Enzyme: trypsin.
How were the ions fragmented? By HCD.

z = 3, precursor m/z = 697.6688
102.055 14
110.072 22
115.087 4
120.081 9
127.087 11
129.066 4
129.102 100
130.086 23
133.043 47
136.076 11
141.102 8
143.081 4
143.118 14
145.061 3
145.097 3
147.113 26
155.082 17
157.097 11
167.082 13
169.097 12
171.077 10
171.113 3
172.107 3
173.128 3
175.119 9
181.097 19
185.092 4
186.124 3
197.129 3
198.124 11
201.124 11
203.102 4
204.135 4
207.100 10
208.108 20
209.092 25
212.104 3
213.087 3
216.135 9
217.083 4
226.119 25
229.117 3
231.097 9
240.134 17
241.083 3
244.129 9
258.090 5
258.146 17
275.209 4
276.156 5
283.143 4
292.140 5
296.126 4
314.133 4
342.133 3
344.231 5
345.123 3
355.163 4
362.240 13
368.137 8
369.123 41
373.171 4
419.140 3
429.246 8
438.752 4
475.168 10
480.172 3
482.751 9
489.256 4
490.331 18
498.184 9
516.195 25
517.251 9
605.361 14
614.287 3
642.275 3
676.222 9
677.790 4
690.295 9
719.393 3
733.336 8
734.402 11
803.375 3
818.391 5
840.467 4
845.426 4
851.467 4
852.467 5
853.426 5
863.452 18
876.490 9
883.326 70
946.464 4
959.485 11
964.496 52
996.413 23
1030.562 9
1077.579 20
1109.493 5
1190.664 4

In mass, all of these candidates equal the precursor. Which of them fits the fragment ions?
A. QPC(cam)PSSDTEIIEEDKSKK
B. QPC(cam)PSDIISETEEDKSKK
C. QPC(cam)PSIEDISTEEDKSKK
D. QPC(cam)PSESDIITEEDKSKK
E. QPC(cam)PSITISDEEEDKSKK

Answer: D (QPC(cam)PSESDIITEEDKSKK).

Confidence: very high
Annotation: 129.10 is y1-H2O, 883.33 is b8-H2O, 964.50 is y8, 133.04 is immonium C(cam), 369.12 is b3-NH3, 147.11 is y1, 209.09 is b2-NH3, 516.20 is int PSESD, 226.12 is b2, 996.41 is b9-H2O, 130.09 is y1-NH3, 1077.58 is y9, 208.11 is b2-H2O, 490.33 is y4, 863.45 is y7, 605.36 is y5, 102.06 is immonium E, 362.24 is y3, 198.12 is a2, 734.40 is y6, 475.17 is int TEED, 482.75 is y8++, 368.14 is b3-H2O, 344.23 is y3-H2O, 1109.49 is b10-H2O, 853.43 is y15++, 296.13 is int PSE-H2O, 314.13 is int PSE, 1190.66 is y10, 275.21 is y2, 373.17 is int EDK, 355.16 is int EDK-H2O, 419.14 is int SESD, 345.12 is int C(cam)PS